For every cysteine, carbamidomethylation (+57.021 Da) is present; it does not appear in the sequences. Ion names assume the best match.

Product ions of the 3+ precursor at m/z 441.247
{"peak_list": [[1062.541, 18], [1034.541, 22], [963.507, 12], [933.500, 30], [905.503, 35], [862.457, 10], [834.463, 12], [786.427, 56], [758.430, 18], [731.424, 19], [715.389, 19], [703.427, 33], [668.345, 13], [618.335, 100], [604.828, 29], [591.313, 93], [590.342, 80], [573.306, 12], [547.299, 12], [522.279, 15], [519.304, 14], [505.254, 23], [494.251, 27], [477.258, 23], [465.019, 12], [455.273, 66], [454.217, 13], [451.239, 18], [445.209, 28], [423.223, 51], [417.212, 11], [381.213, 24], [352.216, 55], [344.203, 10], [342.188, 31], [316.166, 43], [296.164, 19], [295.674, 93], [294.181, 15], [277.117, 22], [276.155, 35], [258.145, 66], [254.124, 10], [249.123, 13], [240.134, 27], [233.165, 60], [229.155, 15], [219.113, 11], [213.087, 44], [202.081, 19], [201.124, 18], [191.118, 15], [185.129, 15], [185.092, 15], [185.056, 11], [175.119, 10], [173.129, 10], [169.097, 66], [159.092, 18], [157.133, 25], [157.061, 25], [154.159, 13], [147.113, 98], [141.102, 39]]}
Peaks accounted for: 147.113 y1, 157.133 a2, 185.129 b2, 258.145 y2-H2O, 276.155 y2, 296.164 y5²⁺, 316.166 int PAF, 342.188 int ANR, 423.223 y3, 445.209 int PAFE, 455.273 b4, 505.254 int ANRY, 547.299 int NRYL, 573.306 y5-H2O, 590.342 a5, 591.313 y5, 604.828 y10²⁺, 618.335 b5, 703.427 a6, 731.424 b6
Possible identities: {"IANRYLPAFEK": "near certain"}
Molecular formula: C62H96N16O16 | Calculated monoisotopic mass: 1320.7190 Da | Matched intensity: 46% | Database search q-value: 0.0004 | Source protein: glutathione transferase (LOC100056462, A0A3Q2HSU7) | Protein positions: 162-172 | Taxon: Equus caballus | Neutral mass: 1320.719 Da | Order not fixed by the main ion series: N3-R4, P7-A8

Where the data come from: The origin of the sample is Equus caballus. Plasma lysed in Na2CO3 with inhibitors, sonicated, urea/thiourea denatured, reduced (DTT), alkylated (iodoacetamide), Lys-C/trypsin digested, lipids precipitated with formic acid, desalted; processed in batches of 12; LC-MS/MS on Orbitrap (Exactive Plus / Exploris 480). Digested with trypsin. These are HCD spectra.